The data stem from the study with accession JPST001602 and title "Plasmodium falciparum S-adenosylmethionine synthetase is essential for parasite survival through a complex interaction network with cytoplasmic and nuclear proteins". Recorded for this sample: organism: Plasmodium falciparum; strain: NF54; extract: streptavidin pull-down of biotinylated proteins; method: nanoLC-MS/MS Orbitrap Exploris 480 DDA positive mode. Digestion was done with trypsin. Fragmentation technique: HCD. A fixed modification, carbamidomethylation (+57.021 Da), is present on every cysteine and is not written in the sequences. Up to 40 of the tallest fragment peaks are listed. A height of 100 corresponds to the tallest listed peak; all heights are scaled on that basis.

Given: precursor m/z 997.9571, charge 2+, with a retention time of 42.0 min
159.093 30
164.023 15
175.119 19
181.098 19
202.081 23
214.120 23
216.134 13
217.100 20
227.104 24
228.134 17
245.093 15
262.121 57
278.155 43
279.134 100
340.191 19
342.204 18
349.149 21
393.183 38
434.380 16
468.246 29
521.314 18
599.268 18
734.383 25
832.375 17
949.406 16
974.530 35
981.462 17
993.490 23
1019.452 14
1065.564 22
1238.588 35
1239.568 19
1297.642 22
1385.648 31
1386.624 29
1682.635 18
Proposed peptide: FNSNFFENNFDLIDMK
Estimated confidence: 0.90
PTMs: none; Molecular formula: C91H127N21O28S; Precursor error: +5.8 ppm; Cleavages seen: 7 of 15
Labelled peaks:
245.093	b2-NH3
262.121	b2
278.155	y2
342.204	int. DLI
349.149	b3
393.183	y3
734.383	y6
1238.588	y10
1385.648	y11